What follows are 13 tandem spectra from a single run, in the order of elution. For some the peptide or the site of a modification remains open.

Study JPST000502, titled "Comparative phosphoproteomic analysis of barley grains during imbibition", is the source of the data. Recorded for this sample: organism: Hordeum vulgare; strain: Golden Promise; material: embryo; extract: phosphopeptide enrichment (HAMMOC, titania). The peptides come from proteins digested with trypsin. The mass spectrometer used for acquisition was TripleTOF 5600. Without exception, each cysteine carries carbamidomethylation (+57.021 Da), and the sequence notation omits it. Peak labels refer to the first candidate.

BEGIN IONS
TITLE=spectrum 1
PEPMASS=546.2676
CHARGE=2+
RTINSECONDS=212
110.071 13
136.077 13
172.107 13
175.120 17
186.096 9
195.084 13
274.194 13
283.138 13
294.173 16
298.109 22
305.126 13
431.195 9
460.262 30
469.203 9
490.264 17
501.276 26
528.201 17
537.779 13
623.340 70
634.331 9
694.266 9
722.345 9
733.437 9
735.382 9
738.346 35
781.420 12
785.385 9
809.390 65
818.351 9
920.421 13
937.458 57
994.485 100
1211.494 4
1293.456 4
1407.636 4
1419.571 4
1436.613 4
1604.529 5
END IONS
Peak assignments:
- y1+ +R, 175.120
- y3+ +WV, 460.262
- y4+ +Y, 623.340
- y5+ +D, 738.346
- y6+ +A, 809.390
- y7+ +Q, 937.458
- y8+ +G, 994.485
- b3+ +PGQ, 283.138
- b5+ +AD, 469.203
- b7+ +YW, 818.351
- y7-NH3+, 920.421
- Imm-Y, 136.077
ID: PGQADYWVR
Match confidence: high

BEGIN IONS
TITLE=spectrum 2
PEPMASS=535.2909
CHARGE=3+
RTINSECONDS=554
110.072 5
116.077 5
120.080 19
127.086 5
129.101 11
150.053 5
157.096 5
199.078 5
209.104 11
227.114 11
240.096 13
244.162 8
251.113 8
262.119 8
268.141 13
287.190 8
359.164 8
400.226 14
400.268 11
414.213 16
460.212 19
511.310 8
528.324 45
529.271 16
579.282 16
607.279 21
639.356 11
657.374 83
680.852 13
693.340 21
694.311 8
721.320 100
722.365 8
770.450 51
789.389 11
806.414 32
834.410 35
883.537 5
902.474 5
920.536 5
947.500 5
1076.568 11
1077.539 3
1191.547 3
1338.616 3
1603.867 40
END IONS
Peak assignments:
- y2+ +PK, 244.162
- y3+ +R, 400.268
- y4+ +Q, 528.324
- y5+ +E, 657.374
- y6+ +L, 770.450
- y7+ +L, 883.537
- b3+ +SRD, 359.164
- b4+ +T, 460.212
- b5+ +F, 607.279
- b6+ +N, 721.320
- b7+ +L, 834.410
- b8+ +L, 947.500
- b11++ +EQR, 680.852
- y1-H2O+, 129.101
- y5-H2O+, 639.356
- b2-NH3+, 227.114
- a7+, 806.414
- internal FN, 262.119
- Imm-F, 120.080
ID: SRDTFNLLEQRPK
Match confidence: high

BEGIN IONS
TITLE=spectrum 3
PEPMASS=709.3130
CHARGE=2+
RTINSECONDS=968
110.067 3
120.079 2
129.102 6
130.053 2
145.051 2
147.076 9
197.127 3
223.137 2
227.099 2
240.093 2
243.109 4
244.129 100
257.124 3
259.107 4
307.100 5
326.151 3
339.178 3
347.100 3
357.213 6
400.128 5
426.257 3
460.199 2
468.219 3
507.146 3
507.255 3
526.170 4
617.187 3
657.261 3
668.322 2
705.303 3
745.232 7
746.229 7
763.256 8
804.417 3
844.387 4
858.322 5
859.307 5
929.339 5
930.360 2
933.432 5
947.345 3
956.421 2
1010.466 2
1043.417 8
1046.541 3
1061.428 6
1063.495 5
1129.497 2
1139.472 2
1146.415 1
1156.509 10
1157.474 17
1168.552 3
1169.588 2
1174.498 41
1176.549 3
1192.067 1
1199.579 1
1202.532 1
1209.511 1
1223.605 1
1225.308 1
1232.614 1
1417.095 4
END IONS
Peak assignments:
- y1+ +Q, 147.076
- y2+ +P, 244.129
- y3+ +I, 357.213
- b2+ +QQ, 257.124
- b6+, 763.256
- b10+, 1174.498
- b3-NH3+, 400.128
- b5-NH3+, 617.187
- b6-H2O+, 745.232
- b6-NH3+, 746.229
- b7-H2O+, 858.322
- b7-NH3+, 859.307
- b10-NH3+, 1157.474
- internal CGE, 347.100
ID: QQCCGELANIPQ
Match confidence: fairly high

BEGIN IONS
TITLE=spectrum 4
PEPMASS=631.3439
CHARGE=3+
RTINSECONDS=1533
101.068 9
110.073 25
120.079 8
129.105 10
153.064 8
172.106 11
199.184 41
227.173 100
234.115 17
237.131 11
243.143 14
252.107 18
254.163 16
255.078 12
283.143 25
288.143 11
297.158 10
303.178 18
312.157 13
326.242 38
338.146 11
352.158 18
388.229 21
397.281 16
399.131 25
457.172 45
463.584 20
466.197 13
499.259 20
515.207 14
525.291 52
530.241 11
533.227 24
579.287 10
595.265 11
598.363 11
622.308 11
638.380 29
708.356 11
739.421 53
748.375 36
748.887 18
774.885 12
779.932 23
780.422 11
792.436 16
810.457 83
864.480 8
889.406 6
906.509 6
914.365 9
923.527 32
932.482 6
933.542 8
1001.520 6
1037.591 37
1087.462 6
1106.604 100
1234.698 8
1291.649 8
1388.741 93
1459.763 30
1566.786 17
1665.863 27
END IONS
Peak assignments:
- y3+ +NVR, 388.229
- y4+ +H, 525.291
- y5+ +I, 638.380
- y6+ +T, 739.421
- y7+ +A, 810.457
- y8+ +L, 923.527
- y9+ +N, 1037.591
- y13++, 748.375
- y14+ +A, 1566.786
- y15+ +V, 1665.863
- b2+ +LL, 227.173
- b3+ +V, 326.242
- b4+ +A, 397.281
- y7-H2O+, 792.436
- y8-NH3+, 906.509
- y14-H2O++, 774.885
- a2+, 199.184
- internal HN, 252.107
- Imm-H, 110.073
ID: LLVAP[Oxidation]GQCNLATIHNVR
Match confidence: medium

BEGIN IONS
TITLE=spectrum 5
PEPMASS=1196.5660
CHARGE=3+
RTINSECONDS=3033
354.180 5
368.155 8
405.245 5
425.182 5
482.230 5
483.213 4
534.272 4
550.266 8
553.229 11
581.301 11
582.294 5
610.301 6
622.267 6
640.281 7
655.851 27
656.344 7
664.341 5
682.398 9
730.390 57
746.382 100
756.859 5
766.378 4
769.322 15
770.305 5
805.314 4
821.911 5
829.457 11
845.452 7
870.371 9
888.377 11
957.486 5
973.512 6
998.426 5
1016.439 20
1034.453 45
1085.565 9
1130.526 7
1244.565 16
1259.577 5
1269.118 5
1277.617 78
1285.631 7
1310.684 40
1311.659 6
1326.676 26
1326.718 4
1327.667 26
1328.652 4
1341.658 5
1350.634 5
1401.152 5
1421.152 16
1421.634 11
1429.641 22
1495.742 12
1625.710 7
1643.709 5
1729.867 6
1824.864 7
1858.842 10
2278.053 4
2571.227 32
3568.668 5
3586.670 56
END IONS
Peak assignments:
- y4+, 534.272
- y6+ +PV, 730.390
- y7+ +V, 829.457
- y9+ +QQ, 1085.565
- y11+ +PQ, 1310.684
- y11++, 655.851
- y13+ +GQ, 1495.742
- y14++ +F, 821.911
- y15+ +S, 1729.867
- y22++, 1277.617
- y23++ +Q, 1341.658
- b9+, 1034.453
- b11+ +PQ, 1259.577
- b14+ +QQQ, 1643.709
- b16+ +SQ, 1858.842
- b20+, 2278.053
- y22-NH3++, 1269.118
- b3-H2O+, 368.155
- b4-H2O+, 425.182
- b5-H2O+, 553.229
- b6-H2O+, 640.281
- b8-H2O+, 888.377
- b9-H2O+, 1016.439
- b14-H2O+, 1625.710
- internal PQQQV, 581.301
ID: Q[Deamidated]QQGQSFTQPQQQQSQSFGQPQQQVPVEVMR
Match confidence: medium
Lower-ranked matches: QQQGQ[Deamidated]SFTQPQQQQSQSFGQPQQQVPVEVMR, very low; QQ[Deamidated]QGQSFTQPQQQQSQSFGQPQQQVPVEVMR, very low; QQQ[Deamidated]GQSFTQPQQQQSQSFGQPQQQVPVEVMR, very low
Localization is not certain.

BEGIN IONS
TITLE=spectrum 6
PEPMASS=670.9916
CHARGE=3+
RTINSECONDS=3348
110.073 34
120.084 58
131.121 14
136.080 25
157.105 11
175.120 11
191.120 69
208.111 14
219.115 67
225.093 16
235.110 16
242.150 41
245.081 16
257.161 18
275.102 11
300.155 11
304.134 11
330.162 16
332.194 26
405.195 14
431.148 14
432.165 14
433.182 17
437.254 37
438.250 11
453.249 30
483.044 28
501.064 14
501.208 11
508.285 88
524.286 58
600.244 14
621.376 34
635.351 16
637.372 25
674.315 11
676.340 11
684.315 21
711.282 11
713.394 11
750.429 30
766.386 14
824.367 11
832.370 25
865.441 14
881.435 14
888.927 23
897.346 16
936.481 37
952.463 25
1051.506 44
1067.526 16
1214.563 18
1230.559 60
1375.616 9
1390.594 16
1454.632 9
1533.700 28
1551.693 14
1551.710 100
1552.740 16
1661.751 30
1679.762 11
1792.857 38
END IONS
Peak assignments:
- y1+ +R, 175.120
- y3+ +YV, 437.254
- y4+ +A, 508.285
- y5+ +I, 621.376
- y6+ +E, 750.429
- y7+ +D, 865.441
- y8+ +A, 936.481
- y9+ +D, 1051.506
- y10+ +Y, 1214.563
- y11++ +H[Oxidation], 684.315
- y12+ +S, 1454.632
- y13+ +P, 1551.710
- y14+ +Q, 1679.762
- y15+ +L, 1792.857
- b2+ +AF, 219.115
- b3+ +L, 332.194
- b12+, 1390.594
- y2-NH3+, 257.161
- y13-H2O+, 1533.700
- y14-H2O+, 1661.751
- a2+, 191.120
- internal AY, 235.110
- internal LQ, 242.150
- internal PSH[Oxidation]Y, 501.208
- Imm-H, 110.073
ID: AFLQPSH[Oxidation]YDADEIAYVR
Match confidence: medium

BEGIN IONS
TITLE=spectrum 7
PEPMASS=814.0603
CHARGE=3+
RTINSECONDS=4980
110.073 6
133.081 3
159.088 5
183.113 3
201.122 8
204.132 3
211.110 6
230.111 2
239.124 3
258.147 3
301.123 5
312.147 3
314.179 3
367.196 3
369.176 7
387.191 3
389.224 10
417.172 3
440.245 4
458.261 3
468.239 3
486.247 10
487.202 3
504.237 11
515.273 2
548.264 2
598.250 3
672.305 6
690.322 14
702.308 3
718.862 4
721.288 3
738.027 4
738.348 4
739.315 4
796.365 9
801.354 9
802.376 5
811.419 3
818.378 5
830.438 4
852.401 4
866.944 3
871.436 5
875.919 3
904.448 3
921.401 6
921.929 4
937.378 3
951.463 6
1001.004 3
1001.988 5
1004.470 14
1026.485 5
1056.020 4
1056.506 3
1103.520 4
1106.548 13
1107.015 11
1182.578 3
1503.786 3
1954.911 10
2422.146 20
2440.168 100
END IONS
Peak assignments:
- y2+ +GK, 204.132
- y5+ +N[Deamidated]GQ, 504.237
- y6+ +W, 690.322
- y7+ +Q, 818.378
- y8+ +W, 1004.470
- y9+ +V, 1103.520
- y16+, 1954.911
- y18++ +GV, 1056.020
- y19++ +T, 1106.548
- y19+++, 738.027
- b4+, 387.191
- b5+ +V, 486.247
- b13++, 718.862
- b15++ +WQ, 875.919
- b17++ +WN[Deamidated], 1026.485
- y7-NH3+, 801.354
- b2-H2O+, 211.110
- b4-H2O+, 369.176
- b5-H2O+, 468.239
- b11-H2O+, 1182.578
- a2+, 201.122
- a5+, 458.261
- parent+, 2440.168
- Imm-H, 110.073
ID: EVTGVLYHEATHVWQWN[Deamidated]GQGK
Match confidence: high

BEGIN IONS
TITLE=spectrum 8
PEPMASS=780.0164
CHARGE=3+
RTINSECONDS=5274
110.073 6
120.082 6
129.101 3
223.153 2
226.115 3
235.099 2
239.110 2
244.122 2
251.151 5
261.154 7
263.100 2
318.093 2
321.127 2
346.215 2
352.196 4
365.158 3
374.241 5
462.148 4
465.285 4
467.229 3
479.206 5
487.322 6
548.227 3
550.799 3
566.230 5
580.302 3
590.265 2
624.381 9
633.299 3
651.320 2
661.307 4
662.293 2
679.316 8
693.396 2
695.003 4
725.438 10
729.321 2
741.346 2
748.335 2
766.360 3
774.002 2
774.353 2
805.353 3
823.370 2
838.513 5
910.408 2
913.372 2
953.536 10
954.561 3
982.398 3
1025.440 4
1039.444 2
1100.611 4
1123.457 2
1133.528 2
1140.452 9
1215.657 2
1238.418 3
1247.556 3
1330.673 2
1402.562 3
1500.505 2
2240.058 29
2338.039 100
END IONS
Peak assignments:
- y2+ +NK, 261.154
- y3+ +L, 374.241
- y4+ +L, 487.322
- y5+ +H, 624.381
- y6+ +T, 725.438
- y7+ +L, 838.513
- y8+ +D, 953.536
- y9+ +F, 1100.611
- y9++, 550.799
- y10+ +D, 1215.657
- y11+ +D, 1330.673
- b12+, 1238.418
- b14+ +FD, 1500.505
- b19++, 1039.444
- y1-H2O+, 129.101
- b4-H3PO4+, 365.158
- b5-H3PO4+, 479.206
- b6-H3PO4+, 566.230
- b7-H3PO4+, 679.316
- b8-H3PO4+, 766.360
- b9-H3PO4+, 823.370
- b10-H3PO4+, 910.408
- b11-H3PO4+, 1025.440
- b12-H3PO4+, 1140.452
- b14-H3PO4+, 1402.562
- parent-H2O+++, 774.002
- parent-NH3+++, 774.353
- parent+, 2338.039
- internal SDD, 318.093
- internal LTH, 352.196
- Imm-H, 110.073
- Imm-F, 120.082
ID: S[Phospho]ASHNSLSGSDDFDLTHLLNK
Match confidence: low
Lower-ranked matches: SAS[Phospho]HNSLSGSDDFDLTHLLNK, very low; SASHNS[Phospho]LSGSDDFDLTHLLNK, very low
Localization is not certain.

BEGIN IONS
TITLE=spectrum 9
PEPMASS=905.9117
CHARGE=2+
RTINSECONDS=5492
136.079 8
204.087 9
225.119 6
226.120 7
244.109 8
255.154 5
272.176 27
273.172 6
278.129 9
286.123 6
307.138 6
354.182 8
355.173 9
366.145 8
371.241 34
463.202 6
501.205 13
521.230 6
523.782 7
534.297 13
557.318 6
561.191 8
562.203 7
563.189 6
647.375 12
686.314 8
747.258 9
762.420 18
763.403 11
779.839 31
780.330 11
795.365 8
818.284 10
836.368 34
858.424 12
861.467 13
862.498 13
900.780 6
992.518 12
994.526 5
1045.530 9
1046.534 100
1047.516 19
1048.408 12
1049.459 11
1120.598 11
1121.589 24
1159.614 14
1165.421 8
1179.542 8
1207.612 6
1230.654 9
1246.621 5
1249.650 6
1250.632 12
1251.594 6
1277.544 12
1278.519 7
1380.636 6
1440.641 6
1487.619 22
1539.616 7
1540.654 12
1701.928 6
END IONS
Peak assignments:
- y2+ +PR, 272.176
- y3+ +V, 371.241
- y4+ +Y, 534.297
- y5+ +L, 647.375
- y6+ +D, 762.420
- y7+ +V, 861.467
- y8+ +M, 992.518
- y9+ +Q, 1120.598
- b7+, 818.284
- b9+ +MV, 1048.408
- y10-H2O+, 1159.614
ID: MQN[Deamidated]EEGQMVDLYVPR via the M+1 peak
Match confidence: medium
Lower-ranked matches: MQ[Deamidated]NEEGQMVDLYVPR via the M+1 peak, very low

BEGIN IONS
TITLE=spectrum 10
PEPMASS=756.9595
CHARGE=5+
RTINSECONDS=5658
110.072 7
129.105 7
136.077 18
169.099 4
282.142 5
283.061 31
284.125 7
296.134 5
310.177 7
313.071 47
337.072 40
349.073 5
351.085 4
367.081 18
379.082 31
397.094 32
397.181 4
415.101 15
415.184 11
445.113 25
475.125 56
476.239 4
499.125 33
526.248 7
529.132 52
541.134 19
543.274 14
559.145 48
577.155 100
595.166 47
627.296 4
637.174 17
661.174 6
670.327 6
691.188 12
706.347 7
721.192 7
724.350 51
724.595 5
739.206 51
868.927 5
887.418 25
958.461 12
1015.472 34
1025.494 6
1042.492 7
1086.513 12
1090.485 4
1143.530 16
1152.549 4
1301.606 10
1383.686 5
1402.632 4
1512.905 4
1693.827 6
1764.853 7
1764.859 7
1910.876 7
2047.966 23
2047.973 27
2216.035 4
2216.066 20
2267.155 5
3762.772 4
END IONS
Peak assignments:
- y2+ +KY, 310.177
- y4+ +TD, 526.248
- y5+ +T, 627.296
- y6+ +P, 724.350
- y7+ +Y, 887.418
- y8+ +A, 958.461
- y9+ +G, 1015.472
- y10+ +A, 1086.513
- y11+ +G, 1143.530
- y13+ +GT, 1301.606
- y14+ +T, 1402.632
- b3+ +HGT, 296.134
- b11+, 1090.485
- b17+, 1693.827
- b18+ +A, 1764.853
- b21+ +PAD, 2047.973
- b23+ +PA, 2216.066
- y6-H2O+, 706.347
- internal PAD, 284.125
- internal PTTD, 415.184
- internal PTTDK, 543.274
- Imm-H, 110.072
- Imm-Y, 136.077
ID: HGTAHTGPHGHHRPAAAAPADPAYTGTGAGAYPTTDKY
Match confidence: fairly high

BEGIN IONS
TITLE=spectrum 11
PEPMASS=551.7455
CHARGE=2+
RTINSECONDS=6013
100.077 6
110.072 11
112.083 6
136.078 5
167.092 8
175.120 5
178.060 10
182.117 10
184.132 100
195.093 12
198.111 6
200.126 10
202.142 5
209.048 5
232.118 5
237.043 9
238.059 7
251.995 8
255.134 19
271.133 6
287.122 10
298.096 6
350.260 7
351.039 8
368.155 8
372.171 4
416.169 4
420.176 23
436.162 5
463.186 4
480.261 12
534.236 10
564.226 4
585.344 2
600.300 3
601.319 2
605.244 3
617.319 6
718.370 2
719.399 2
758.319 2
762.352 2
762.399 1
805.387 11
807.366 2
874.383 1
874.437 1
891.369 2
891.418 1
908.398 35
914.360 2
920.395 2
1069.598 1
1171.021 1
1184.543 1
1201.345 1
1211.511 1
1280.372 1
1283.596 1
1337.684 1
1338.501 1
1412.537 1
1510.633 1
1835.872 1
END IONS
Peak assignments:
- y1+ +R, 175.120
- y4+ +YAA, 480.261
- y5+ +H, 617.319
- y6+ +T, 718.370
- y7+ +S, 805.387
- b2+ +HC, 298.096
- y4-NH3++, 232.118
- y5-NH3+, 600.300
- b7-H2O++, 420.176
- Imm-H, 110.072
- Imm-Y, 136.078
ID: HCSTHYAAR
Match confidence: medium

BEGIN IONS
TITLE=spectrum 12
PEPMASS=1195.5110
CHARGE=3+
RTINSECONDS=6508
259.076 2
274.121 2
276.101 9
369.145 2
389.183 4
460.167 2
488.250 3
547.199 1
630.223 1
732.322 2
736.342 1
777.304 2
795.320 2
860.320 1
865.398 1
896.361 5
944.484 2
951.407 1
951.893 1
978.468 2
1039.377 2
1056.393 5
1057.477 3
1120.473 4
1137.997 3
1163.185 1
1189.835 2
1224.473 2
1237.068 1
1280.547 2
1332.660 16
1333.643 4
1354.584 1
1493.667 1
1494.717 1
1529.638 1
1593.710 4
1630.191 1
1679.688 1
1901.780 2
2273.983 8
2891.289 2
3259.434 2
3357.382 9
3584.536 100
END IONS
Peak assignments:
- y6+, 736.342
- y7+ +E, 865.398
- y8+ +L, 978.468
- y13+, 1593.710
- y21++, 1237.068
- y22++ +S, 1280.547
- y25+ +PSF, 2891.289
- y26++ +S[Phospho], 1529.638
- y28++ +SN, 1630.191
- b8-H2O+, 860.320
- parent-NH3+++, 1189.835
ID: DLPSNS[Phospho]PSFSGDQSTFMLDEELELEHAEHSR
Match confidence: medium
Lower-ranked matches: NLPSDS[Phospho]PSFSGDQSTFMLDEELELEHAEHSR, very low
Another sequence also explains some of the peaks.

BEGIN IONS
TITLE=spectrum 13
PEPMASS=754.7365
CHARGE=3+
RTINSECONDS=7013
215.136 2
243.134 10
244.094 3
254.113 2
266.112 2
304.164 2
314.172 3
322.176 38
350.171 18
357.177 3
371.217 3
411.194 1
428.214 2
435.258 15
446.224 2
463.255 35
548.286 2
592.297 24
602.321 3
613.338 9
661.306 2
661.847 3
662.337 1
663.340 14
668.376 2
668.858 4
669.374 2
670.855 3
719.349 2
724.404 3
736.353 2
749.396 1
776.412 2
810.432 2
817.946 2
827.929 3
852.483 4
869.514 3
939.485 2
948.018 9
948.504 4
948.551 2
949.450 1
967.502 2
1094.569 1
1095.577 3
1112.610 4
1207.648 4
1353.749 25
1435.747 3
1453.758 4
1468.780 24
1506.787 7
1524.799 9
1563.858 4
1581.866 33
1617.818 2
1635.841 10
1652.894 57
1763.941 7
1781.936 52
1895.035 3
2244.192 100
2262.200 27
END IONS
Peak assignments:
- y2+ +ER, 304.164
- y6+, 724.404
- y19++, 1095.577
- b10+, 1094.569
- b4-H2O+, 411.194
ID: ALDELVKGHMDAKEAHVLER via the M+1 peak
Match confidence: very low